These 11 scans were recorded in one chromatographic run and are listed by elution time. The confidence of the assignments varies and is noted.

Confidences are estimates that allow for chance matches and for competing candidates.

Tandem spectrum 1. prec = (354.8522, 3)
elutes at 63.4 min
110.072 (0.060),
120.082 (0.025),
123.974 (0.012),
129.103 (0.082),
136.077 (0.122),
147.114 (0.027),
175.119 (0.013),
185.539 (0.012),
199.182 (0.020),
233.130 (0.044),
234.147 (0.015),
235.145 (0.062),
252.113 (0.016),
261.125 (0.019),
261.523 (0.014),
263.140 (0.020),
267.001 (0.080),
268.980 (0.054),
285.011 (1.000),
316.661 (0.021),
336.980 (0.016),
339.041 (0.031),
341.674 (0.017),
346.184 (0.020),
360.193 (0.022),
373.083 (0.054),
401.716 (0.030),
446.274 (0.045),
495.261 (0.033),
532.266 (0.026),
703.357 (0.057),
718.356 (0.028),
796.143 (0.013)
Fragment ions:
147.114 → y1+
234.147 → y2+
495.261 → y4+
316.661 → y5++
703.357 → y6+
401.716 → y7++
261.125 → b2+
360.193 → b3+
341.674 → b6++
129.103 → y1-H2O+
233.130 → a2+
110.072 → imm. H
120.082 → imm. F
136.077 → imm. Y
Interpretation: PYVAHNFSK
Certainty: 98%

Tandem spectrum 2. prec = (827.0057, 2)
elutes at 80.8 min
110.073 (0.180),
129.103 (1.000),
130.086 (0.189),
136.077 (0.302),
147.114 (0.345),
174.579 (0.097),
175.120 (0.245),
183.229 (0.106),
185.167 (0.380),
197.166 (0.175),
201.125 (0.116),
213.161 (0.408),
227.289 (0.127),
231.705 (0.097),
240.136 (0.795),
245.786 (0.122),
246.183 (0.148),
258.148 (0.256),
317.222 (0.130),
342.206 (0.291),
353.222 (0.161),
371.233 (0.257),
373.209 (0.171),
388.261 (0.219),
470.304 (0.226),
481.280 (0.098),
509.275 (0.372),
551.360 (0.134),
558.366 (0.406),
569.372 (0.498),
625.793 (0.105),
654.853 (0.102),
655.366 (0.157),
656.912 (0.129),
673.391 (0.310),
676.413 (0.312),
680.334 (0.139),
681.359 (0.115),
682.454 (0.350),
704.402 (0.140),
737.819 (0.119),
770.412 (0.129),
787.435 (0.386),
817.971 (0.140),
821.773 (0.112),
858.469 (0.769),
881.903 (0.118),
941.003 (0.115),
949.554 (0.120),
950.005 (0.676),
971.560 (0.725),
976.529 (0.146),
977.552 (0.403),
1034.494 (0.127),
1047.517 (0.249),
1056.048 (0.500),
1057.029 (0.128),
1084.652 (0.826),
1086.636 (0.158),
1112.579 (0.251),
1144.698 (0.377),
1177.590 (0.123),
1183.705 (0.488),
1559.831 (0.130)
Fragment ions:
147.114 → y1+
246.183 → y2+
317.222 → y3+
388.261 → y4+
558.366 → y6+
673.391 → y7+
787.435 → y8+
858.469 → y9+
971.560 → y10+
1084.652 → y11+
1183.705 → y12+
213.161 → b2+
342.206 → b3+
470.304 → b4+
569.372 → b5+
682.454 → b6+
129.103 → y1-H2O+
130.086 → y1-NH3+
371.233 → y4-NH3+
770.412 → y8-NH3+
551.360 → b5-H2O+
185.167 → a2+
240.136 → int. EK-H2O
258.148 → int. EK
Interpretation: VIEKVLIANN(deam)GIAAVK
Certainty: 99%

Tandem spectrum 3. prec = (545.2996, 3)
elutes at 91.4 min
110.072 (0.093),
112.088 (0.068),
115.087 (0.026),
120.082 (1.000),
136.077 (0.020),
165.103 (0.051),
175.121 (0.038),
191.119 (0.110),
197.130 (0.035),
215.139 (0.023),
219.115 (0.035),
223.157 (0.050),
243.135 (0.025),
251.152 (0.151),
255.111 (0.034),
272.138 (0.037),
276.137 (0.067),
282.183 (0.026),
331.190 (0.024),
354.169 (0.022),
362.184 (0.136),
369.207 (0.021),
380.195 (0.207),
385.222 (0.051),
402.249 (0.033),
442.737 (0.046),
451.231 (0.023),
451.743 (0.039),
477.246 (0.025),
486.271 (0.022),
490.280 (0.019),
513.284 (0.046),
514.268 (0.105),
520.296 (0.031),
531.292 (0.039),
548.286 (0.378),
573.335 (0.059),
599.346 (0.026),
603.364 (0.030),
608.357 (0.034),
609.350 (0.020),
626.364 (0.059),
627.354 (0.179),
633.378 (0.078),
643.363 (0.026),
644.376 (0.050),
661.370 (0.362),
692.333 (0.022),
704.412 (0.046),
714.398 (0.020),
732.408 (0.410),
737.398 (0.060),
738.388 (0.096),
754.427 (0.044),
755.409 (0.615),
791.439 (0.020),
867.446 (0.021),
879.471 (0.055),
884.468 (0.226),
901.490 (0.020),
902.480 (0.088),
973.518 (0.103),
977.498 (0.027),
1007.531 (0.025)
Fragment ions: -
Interpretation: no reliable match

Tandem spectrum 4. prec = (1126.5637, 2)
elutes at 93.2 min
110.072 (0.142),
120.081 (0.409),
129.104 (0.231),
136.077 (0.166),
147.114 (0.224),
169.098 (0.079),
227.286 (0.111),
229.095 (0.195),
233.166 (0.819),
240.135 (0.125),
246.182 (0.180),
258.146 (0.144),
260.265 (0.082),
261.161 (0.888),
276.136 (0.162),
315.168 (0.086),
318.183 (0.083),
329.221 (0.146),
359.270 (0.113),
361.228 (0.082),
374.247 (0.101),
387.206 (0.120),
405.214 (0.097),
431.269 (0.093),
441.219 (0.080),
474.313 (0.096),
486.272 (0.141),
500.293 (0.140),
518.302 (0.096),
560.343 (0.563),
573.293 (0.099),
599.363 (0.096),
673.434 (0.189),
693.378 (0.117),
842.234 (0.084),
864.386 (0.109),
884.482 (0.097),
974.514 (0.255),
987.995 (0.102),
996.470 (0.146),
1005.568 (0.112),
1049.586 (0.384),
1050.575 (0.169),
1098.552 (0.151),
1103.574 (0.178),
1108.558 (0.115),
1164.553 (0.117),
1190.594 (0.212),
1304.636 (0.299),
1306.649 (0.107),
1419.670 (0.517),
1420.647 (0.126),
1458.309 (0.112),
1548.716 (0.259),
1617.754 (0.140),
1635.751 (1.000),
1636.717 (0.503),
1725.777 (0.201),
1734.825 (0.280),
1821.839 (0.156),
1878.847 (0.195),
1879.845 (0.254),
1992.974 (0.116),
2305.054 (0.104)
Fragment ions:
147.114 → y1+
246.182 → y2+
359.270 → y3+
560.343 → y5+
673.434 → y6+
974.514 → y8+
1103.574 → y9+
1190.594 → y10+
1304.636 → y11+
1419.670 → y12+
1548.716 → y13+
1635.751 → y14+
1734.825 → y15+
1821.839 → y16+
1878.847 → y17+
996.470 → y18++
261.161 → b2+
374.247 → b3+
431.269 → b4+
518.302 → b5+
129.104 → y1-H2O+
1617.754 → y14-H2O+
500.293 → b5-H2O+
599.363 → b6-H2O+
233.166 → a2+
240.135 → int. IGS-H2O
258.146 → int. IGS
315.168 → int. ISN
120.081 → imm. F
1879.845 → y17+ M+1
Interpretation: FIIGSVSEDNSEDE(cam)ISNLVK
Certainty: 45%
Also possible: FIIGSVSEDNSED(cam)EISNLVK [25%]

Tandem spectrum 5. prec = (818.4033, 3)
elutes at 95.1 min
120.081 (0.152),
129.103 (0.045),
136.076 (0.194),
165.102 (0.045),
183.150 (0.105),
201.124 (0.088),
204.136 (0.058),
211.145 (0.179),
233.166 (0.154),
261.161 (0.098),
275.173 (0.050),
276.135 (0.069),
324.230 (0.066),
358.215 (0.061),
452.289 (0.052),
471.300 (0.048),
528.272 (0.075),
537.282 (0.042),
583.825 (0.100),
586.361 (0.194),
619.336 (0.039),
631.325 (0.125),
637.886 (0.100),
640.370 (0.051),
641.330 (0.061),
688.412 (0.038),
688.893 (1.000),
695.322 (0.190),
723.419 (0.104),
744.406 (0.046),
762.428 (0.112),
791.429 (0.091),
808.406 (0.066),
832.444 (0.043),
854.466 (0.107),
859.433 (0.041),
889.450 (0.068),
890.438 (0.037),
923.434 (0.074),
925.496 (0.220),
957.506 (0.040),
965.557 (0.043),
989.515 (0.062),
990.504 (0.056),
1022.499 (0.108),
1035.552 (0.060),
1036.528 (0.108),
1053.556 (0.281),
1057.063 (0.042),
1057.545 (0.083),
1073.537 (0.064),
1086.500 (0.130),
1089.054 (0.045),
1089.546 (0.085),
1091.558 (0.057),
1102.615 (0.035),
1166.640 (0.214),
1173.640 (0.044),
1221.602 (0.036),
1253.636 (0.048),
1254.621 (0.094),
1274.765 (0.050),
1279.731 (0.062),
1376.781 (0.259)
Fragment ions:
695.322 → y5+
808.406 → y6+
923.434 → y7+
1086.500 → y8+
832.444 → b7+
889.450 → b8+
990.504 → b9+
1091.558 → b10+
1254.621 → b11+
631.325 → y5-CH4SO+
744.406 → y6-CH4SO+
859.433 → y7-CH4SO+
1022.499 → y8-CH4SO+
1073.537 → b10-H2O+
537.282 → b10-H2O++
120.081 → imm. F
136.076 → imm. Y
Interpretation: RFQ(deam)AQSLGTTYIYDIPEM(ox)FR
Certainty: 40%
Also possible: RFQAQ(deam)SLGTTYIYDIPEM(ox)FR [35%]

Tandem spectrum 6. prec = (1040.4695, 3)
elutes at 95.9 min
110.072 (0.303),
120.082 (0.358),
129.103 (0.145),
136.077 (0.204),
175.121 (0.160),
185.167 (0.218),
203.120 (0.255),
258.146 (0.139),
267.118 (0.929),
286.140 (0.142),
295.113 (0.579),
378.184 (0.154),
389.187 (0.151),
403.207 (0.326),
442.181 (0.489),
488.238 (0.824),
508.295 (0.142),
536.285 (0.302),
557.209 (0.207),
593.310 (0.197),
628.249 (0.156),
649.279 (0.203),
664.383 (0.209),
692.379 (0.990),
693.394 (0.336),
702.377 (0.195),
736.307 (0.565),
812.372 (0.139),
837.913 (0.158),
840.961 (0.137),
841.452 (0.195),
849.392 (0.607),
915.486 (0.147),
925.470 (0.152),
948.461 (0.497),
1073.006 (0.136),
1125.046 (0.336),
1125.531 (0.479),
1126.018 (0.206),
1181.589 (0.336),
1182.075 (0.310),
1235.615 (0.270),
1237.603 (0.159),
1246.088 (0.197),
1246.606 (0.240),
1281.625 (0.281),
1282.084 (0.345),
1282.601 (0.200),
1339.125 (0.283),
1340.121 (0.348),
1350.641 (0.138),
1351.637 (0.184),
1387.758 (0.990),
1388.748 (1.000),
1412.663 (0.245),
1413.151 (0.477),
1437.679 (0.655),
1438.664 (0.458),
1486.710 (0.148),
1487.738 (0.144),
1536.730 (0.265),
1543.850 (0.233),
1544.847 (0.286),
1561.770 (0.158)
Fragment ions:
175.121 → y1+
403.207 → y3+
649.279 → y5+
736.307 → y6+
849.392 → y7+
948.461 → y8+
1235.615 → y11+
1350.641 → y12+
1437.679 → y13+
1536.730 → y14+
1125.531 → y20++
1182.075 → y21++
1282.084 → y23++
1413.151 → y25++
295.113 → b2+
442.181 → b3+
557.209 → b4+
628.249 → b5+
1073.006 → y19-H2O++
378.184 → b3-CH4SO+
267.118 → a2+
110.072 → imm. H
120.082 → imm. F
1351.637 → y12+ M+1
Interpretation: M(ox)FFDAELSQ(deam)MQTHVSDTSVVLSMDNNR
Certainty: 35%
Also possible: M(ox)FFDAELSQMQ(deam)THVSDTSVVLSMDNNR [35%]; M(ox)FFDAELSQMQTHVSDTSVVLSMDNNR as its M+1 isotope [25%]

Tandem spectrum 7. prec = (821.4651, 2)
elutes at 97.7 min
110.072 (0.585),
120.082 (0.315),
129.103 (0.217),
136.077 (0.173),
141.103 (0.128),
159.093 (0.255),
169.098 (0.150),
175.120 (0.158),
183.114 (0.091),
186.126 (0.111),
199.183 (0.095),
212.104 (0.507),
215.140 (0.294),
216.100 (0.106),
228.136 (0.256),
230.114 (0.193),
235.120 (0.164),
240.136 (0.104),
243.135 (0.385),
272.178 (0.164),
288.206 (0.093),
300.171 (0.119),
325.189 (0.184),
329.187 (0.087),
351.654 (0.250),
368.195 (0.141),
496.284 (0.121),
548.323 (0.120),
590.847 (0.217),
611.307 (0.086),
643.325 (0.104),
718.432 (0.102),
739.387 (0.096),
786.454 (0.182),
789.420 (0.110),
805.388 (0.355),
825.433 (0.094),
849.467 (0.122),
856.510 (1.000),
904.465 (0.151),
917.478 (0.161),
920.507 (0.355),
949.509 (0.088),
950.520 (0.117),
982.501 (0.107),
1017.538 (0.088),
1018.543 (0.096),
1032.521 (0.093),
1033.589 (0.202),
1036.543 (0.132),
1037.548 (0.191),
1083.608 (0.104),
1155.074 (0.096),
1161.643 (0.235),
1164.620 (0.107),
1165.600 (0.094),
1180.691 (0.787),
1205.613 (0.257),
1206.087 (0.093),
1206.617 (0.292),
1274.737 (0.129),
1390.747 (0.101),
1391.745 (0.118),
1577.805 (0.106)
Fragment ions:
175.120 → y1+
548.323 → y4+
718.432 → y6+
849.467 → y7+
920.507 → y8+
1033.589 → y9+
1161.643 → y10+
1274.737 → y11+
169.098 → b2+
240.136 → b3+
368.195 → b4+
141.103 → a2+
136.077 → imm. Y
Interpretation: PAAQLQIAMGIPLYR
Certainty: 99%

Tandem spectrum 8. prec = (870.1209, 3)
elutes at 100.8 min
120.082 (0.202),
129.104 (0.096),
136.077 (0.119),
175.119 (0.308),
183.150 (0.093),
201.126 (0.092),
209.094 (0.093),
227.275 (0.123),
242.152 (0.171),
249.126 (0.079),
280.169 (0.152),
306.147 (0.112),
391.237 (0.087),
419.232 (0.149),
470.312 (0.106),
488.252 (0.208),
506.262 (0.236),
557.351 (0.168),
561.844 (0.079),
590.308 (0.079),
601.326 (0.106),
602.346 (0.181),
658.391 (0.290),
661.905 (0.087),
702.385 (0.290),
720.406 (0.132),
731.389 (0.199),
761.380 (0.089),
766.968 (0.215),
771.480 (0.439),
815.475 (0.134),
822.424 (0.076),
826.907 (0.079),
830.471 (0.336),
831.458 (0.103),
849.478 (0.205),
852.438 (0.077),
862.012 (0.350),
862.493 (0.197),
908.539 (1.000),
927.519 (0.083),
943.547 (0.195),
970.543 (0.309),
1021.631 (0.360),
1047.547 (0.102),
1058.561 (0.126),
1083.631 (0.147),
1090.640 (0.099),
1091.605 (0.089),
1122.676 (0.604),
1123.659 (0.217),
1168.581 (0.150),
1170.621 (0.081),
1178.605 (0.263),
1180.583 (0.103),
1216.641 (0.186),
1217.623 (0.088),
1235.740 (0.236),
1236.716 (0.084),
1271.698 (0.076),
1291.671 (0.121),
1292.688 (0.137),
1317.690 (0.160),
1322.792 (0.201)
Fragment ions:
175.119 → y1+
602.346 → y4+
731.389 → y5+
830.471 → y6+
943.547 → y7+
1058.561 → y8+
1216.641 → y10+
1317.690 → y11+
242.152 → b2+
1047.547 → b9+
1178.605 → b10+
1291.671 → b11+
1217.623 → b21++
590.308 → b5-NH3+
Interpretation: LQVEHPVTE(me)MITGTDLVEWQLR
Certainty: 20%
Also possible: LQVE(me)HPVTEMITGTDLVEWQLR [15%]

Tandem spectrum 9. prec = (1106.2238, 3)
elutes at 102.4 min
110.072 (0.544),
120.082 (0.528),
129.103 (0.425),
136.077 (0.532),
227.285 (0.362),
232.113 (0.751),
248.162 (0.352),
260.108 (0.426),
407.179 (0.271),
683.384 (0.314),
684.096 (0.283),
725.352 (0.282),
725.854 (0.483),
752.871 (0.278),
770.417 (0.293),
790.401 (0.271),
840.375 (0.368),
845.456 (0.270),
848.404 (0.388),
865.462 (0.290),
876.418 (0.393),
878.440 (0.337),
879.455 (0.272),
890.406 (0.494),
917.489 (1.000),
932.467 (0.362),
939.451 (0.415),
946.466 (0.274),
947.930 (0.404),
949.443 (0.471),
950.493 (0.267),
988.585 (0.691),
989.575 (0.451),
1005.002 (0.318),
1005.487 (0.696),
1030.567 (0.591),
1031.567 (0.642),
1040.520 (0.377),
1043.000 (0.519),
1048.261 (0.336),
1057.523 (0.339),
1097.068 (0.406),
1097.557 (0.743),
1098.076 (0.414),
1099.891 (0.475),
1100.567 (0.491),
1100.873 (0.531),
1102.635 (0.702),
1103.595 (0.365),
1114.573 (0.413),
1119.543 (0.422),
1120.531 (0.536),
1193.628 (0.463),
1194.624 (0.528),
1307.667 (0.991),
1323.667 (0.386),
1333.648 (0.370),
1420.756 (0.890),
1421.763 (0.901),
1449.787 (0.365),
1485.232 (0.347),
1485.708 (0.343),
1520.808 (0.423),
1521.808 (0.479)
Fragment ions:
248.162 → y2+
683.384 → y6+
770.417 → y7+
917.489 → y8+
1030.567 → y9+
1193.628 → y10+
1307.667 → y11+
1420.756 → y12+
260.108 → b2+
407.179 → b3+
1005.487 → b8+
1119.543 → b9+
725.352 → b12++
947.930 → b16++
129.103 → y1-H2O+
232.113 → a2+
1099.891 → prec-NH3+++
110.072 → imm. H
120.082 → imm. F
136.077 → imm. Y
725.854 → b12++ M+1
1031.567 → y9+ M+1
1194.624 → y10+ M+1
1421.763 → y12+ M+1
Interpretation: C(cam)VFALREENKSDMNTVLNYIFSHAQVTK as its M+2 isotope
Certainty: 85%

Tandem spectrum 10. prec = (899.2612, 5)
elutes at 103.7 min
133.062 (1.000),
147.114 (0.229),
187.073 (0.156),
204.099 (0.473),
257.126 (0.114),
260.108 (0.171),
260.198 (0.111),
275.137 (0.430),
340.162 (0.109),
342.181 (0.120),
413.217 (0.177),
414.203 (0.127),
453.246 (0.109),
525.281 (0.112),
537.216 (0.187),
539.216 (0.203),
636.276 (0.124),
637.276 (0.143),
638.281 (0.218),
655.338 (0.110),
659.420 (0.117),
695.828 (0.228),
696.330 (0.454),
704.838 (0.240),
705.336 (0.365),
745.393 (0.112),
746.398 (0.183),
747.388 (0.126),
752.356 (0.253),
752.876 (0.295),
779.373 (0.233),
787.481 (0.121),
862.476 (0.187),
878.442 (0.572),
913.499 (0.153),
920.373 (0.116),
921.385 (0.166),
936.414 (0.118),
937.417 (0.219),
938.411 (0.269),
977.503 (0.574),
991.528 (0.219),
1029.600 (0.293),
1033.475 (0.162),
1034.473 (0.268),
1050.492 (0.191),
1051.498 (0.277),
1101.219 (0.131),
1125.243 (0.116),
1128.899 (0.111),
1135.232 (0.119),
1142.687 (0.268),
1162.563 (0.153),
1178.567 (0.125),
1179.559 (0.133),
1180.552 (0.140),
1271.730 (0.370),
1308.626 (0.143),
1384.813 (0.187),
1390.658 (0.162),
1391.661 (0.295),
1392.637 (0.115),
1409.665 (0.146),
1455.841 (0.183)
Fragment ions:
147.114 → y1+
260.198 → y2+
862.476 → y7+
977.503 → y8+
779.373 → b7+
878.442 → b8+
991.528 → b9+
913.499 → y8-CH4SO+
Interpretation: LGEHNIDVLEGNEQFINAAKIITHPNFNGNTLDNDIM(ox)LIK as its M+1 isotope
Certainty: 25%
Also possible: LGEHNIDVLEGNEQFINAAKIITHPNFN(deam)GNTLDNDIM(ox)LIK [15%]

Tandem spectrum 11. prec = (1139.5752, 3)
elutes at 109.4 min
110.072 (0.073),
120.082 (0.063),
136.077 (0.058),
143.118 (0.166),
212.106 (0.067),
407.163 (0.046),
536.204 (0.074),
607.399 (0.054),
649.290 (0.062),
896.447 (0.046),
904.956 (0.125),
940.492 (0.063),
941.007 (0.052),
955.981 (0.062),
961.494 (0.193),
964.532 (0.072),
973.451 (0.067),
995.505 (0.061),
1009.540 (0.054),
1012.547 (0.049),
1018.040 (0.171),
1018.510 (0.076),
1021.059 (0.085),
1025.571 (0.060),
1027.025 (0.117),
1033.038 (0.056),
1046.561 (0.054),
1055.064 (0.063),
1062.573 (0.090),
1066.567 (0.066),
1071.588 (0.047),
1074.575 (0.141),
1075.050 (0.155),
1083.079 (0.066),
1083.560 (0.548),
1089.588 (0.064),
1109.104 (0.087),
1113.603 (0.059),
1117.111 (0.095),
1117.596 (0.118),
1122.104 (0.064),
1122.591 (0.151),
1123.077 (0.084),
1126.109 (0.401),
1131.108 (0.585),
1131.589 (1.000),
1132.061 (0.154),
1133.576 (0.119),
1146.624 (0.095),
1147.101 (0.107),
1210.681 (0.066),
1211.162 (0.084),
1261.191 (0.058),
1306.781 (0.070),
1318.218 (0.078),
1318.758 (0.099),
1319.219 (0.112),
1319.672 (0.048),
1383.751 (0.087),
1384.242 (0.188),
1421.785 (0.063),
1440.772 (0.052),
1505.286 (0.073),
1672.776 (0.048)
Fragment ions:
940.492 → y16++
1146.624 → y20++
1210.681 → y21++
1261.191 → y22++
1384.242 → y24++
1440.772 → y25++
1505.286 → y26++
407.163 → b3+
536.204 → b4+
649.290 → b5+
1133.576 → prec-NH3+++
136.077 → imm. Y
Interpretation: DYQELMN(deam)TKLALDLEIATYRTLLEGEESR as its M+1 isotope
Certainty: 60%

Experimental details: The origin of the sample is Homo sapiens. Sample details: material: RNA pull-down eluate; treatment: bait: biotinylated sense HILPS RNA. The proteins were cleaved with trypsin. Data were collected with HCD fragmentation on Q Exactive.